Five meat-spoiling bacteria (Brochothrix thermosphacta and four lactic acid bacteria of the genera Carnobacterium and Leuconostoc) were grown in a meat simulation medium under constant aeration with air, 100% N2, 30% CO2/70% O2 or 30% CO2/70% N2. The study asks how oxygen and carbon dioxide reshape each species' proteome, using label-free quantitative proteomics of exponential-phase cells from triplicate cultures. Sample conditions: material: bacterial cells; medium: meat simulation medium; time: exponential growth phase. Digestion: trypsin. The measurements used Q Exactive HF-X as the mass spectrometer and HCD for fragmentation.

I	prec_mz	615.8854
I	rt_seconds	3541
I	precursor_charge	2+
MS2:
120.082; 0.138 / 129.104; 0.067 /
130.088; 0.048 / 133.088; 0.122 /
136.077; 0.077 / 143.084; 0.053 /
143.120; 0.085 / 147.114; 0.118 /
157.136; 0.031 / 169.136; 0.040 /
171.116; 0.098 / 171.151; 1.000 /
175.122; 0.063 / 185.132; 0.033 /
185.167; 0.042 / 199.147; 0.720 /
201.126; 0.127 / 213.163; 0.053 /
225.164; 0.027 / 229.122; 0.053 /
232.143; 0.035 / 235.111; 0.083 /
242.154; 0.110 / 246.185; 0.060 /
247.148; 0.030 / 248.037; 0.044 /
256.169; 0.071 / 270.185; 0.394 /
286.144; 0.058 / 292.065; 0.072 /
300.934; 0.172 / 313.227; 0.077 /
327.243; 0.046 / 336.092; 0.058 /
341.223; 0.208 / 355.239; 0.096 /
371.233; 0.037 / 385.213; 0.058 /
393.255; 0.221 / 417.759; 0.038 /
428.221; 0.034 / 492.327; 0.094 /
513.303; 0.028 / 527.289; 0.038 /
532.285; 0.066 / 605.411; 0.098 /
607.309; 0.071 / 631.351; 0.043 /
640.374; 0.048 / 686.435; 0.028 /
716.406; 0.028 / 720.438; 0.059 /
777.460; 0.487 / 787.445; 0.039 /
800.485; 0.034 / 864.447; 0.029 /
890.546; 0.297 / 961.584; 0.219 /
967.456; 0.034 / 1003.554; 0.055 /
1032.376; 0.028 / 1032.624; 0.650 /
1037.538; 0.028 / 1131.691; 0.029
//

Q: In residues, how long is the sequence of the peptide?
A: 12 residues in total.

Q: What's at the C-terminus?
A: Lysine, written K.

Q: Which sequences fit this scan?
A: VVAALGDIVFVK (0.99)

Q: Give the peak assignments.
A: [(171.151, "a2"), (199.147, "b2"), (1032.624, "y10"), (777.460, "y7"), (270.185, "b3"), (890.546, "y8"), (393.255, "y3"), (961.584, "y9"), (341.223, "b4"), (120.082, "immonium F"), (201.126, "DI-CO internal"), (147.114, "y1"), (242.154, "VAA internal"), (605.411, "y5"), (171.116, "VA internal"), (355.239, "VAAL internal"), (492.327, "y4"), (143.120, "VA-CO internal"), (313.227, "a4"), (256.169, "AAL internal"), (129.104, "y1-H2O"), (246.185, "y2"), (720.438, "y6"), (286.144, "LGD internal"), (385.213, "GDIV internal"), (213.163, "IV internal"), (143.084, "AA internal"), (229.122, "DI internal"), (130.088, "y1-NH3"), (185.167, "IV-CO internal"), (185.132, "AL internal"), (157.136, "AL-CO internal"), (247.148, "VF internal"), (1131.691, "y11")]